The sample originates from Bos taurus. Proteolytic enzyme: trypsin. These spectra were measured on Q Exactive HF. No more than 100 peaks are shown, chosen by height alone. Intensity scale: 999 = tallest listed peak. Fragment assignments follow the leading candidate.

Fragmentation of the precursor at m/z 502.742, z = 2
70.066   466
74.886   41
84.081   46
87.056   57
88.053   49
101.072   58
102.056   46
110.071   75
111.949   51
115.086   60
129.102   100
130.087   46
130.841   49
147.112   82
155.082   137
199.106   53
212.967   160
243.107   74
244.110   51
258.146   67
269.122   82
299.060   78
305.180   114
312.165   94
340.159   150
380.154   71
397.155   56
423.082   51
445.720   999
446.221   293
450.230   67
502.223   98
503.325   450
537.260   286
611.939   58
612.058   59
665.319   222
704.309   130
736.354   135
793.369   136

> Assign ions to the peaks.
450.230 y4 | 537.260 y5 | 665.319 y6 | 736.354 y7 | 793.369 y8 | 445.720 y9^2 | 269.122 b4 | 340.159 b5 | 87.056 a2 | 312.165 a5 | 155.082 int GP | 70.066 imm P | 101.072 imm Q | 446.221 y9^2 isotope

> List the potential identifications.
GGPGAQSTSSR (prob. 0.99)

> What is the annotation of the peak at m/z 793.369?
Peak m/z 793.369 -> y8: the last 8 residues (GAQSTSSR), charge 1+.

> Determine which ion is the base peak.
Identity of m/z 445.720: y9^2 - the last 9 residues (PGAQSTSSR), charge 2+.